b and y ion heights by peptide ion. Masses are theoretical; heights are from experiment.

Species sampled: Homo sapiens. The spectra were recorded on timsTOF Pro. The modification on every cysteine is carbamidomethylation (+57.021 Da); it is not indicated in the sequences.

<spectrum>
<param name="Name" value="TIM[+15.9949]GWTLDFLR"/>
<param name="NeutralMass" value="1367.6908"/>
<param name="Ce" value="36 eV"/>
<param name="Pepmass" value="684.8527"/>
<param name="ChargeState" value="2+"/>
<moz>215.1390 288.2030 362.1744 419.1959 435.2714 550.2984 605.2752 663.3824 706.3229 764.4301 819.4069 950.5094 1007.5309 1154.5663</moz>
<RelativeIntensity>245 85 281 104 379 199 85 205 101 999 44 144 454 216</RelativeIntensity>
<label>"b2" "y2" "b3" "b4" "y3" "y4" "b5" "y5" "b6" "y6" "b7" "y7" "y8" "y9"</label>
</spectrum>

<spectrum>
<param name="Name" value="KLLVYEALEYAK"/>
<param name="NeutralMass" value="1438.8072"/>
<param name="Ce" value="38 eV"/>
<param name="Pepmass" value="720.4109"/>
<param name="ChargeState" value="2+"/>
<moz>242.1863 355.2704 381.2133 454.3388 510.2558 617.4021 623.3399 694.3770 746.4447 817.4818 823.4196 986.4829 1085.5514 1198.6354 1222.6718</moz>
<RelativeIntensity>749 999 606 963 369 535 297 190 309 250 571 571 690 690 166</RelativeIntensity>
<label>"b2" "b3" "y3" "b4" "y4" "b5" "y5" "y6" "b6" "b7" "y7" "y8" "y9" "y10" "b10"</label>
</spectrum>

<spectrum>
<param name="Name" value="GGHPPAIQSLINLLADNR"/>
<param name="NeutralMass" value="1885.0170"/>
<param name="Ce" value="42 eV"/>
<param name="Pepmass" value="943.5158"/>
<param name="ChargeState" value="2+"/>
<moz>252.1091 289.1619 349.1619 404.1888 475.2259 517.2518 588.3100 630.3358 701.3940 815.4370 845.4265 928.5211 958.5105 1256.6957 1298.7216 1634.9225</moz>
<RelativeIntensity>999 967 574 322 503 79 448 181 220 354 448 87 275 79 157 87</RelativeIntensity>
<label>"b3" "y2" "b4" "y3" "y4" "b6" "y5" "b7" "y6" "y7" "b9" "y8" "b10" "y11" "b13" "y15"</label>
</spectrum>

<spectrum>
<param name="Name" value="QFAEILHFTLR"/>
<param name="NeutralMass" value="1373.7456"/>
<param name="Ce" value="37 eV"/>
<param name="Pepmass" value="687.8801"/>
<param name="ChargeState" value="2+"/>
<moz>276.1343 288.2030 347.1714 389.2507 476.2140 536.3191 589.2980 673.3780 702.3821 786.4621 839.4410 899.5461 986.5094 1028.5887 1099.6259 1246.6942</moz>
<RelativeIntensity>559 476 528 318 405 999 384 784 271 948 271 318 133 292 768 277</RelativeIntensity>
<label>"b2" "y2" "b3" "y3" "b4" "y4" "b5" "y5" "b6" "y6" "b7" "y7" "b8" "y8" "y9" "y10"</label>
</spectrum>

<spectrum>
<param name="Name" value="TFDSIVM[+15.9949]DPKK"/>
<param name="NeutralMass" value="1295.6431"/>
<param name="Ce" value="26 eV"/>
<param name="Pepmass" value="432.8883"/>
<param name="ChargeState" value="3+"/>
<moz>275.2078 364.1503 367.1993 372.2605 451.1823 487.2875 634.3229 733.3913 846.4753 933.5074 1048.5343</moz>
<RelativeIntensity>395 451 330 999 193 942 379 677 97 177 89</RelativeIntensity>
<label>"y2" "b3" "y6^2+" "y3" "b4" "y4" "y5" "y6" "y7" "y8" "y9"</label>
</spectrum>

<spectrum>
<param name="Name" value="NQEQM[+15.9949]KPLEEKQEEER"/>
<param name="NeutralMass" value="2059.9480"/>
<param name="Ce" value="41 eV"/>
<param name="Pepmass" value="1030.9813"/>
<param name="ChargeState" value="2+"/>
<moz>304.1616 372.1514 433.2041 647.2454 690.3053 775.3403 818.4003 947.4429 1286.6223</moz>
<RelativeIntensity>500 999 537 443 688 659 292 207 415</RelativeIntensity>
<label>"y2" "b3" "y3" "b5" "y5" "b6" "y6" "y7" "y10"</label>
</spectrum>

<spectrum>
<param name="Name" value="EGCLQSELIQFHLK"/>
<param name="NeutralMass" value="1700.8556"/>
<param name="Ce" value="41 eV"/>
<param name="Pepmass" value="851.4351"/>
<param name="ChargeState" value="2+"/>
<moz>260.1969 347.1020 397.2558 460.1860 544.3242 588.2446 672.3828 675.2767 785.4669 804.3193 898.5509 917.4033 1027.5935 1030.4874 1114.6255 1242.6841</moz>
<RelativeIntensity>382 999 548 989 588 607 862 225 548 842 313 274 705 411 970 950</RelativeIntensity>
<label>"y2" "b3" "y3" "b4" "y4" "b5" "y5" "b6" "y6" "b7" "y7" "b8" "y8" "b9" "y9" "y10"</label>
</spectrum>

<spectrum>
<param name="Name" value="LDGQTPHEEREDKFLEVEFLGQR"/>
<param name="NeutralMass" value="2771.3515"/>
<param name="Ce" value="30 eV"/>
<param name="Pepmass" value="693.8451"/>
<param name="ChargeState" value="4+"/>
<moz>286.1397 360.1990 414.1983 473.2831 620.3515 749.3940 841.8921 848.4625 962.9554 1129.5636 1150.5452</moz>
<RelativeIntensity>762 649 724 125 262 412 624 512 462 400 999</RelativeIntensity>
<label>"b3" "y3" "b4" "y4" "y5" "y6" "b14^2+" "y7" "b16^2+" "y18^2+" "b19^2+"</label>
</spectrum>